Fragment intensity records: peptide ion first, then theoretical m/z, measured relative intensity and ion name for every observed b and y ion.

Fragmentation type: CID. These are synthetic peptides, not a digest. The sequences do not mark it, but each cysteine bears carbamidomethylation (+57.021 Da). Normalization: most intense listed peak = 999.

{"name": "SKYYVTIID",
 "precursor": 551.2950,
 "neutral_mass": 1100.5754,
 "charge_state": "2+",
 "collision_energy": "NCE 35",
 "mzs": [461.261, 484.776, 641.329, 855.461, 542.261, 247.129, 428.234, 742.377, 968.545, 360.213, 560.329, 886.456, 216.134, 507.779, 723.392],
 "intensities": [999, 787, 605, 575, 394, 212, 151, 151, 151, 91, 91, 91, 61, 61, 61],
 "ann": ["y4", "b8++", "b5", "b7", "b4", "y2", "b7++", "b6", "b8", "y3", "y5", "y7", "b2", "y8++", "y6"]}

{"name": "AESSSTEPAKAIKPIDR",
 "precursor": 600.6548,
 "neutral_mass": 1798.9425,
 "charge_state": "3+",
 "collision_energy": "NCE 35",
 "mzs": [800.439, 669.891, 756.923, 713.407, 554.846, 201.087, 619.367, 288.119, 628.378, 371.235, 406.753, 462.183, 314.692, 375.151, 470.801, 500.283, 563.231],
 "intensities": [999, 270, 270, 260, 110, 100, 70, 30, 30, 20, 20, 20, 10, 10, 10, 10, 10],
 "ann": ["y15++", "y12++", "y14++", "y13++", "y10++", "b2", "y11++", "b3", "y5", "y6++", "y7++", "b5", "y5++", "b4", "y8++", "y4", "b6"]}

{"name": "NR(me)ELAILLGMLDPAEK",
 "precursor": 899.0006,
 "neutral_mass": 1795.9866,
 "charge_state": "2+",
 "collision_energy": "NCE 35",
 "mzs": [1353.756, 444.245, 860.418, 1238.729, 937.583, 1125.645, 711.415, 824.499, 1086.586, 1521.846, 559.272, 825.948, 973.502, 994.604, 1650.888, 598.331, 672.356, 756.921, 803.397, 276.155, 414.210, 527.294, 761.427, 841.979, 1199.670, 1383.792, 347.193, 600.339, 635.857, 677.382, 692.399, 1270.708, 1512.834],
 "intensities": [999, 410, 100, 100, 90, 80, 60, 50, 50, 50, 40, 40, 40, 40, 40, 30, 30, 30, 30, 20, 20, 20, 20, 20, 20, 20, 10, 10, 10, 10, 10, 10, 10],
 "ann": ["b12", "y4", "y8", "b11", "b8", "b10", "b6", "b7", "y10", "b14", "y5", "b15++", "y9", "b9", "b15", "b5", "y6", "y14++", "y7", "y2", "b3", "b4", "b14++", "y15++", "y11", "y13", "y3", "y11++", "y12++", "b12++", "y13++", "y12", "y14"]}

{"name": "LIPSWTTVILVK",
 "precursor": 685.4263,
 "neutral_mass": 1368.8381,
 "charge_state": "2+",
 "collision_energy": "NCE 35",
 "mzs": [572.342, 1143.677, 227.175, 571.418],
 "intensities": [999, 140, 20, 20],
 "ann": ["y10++", "y10", "b2", "y5"]}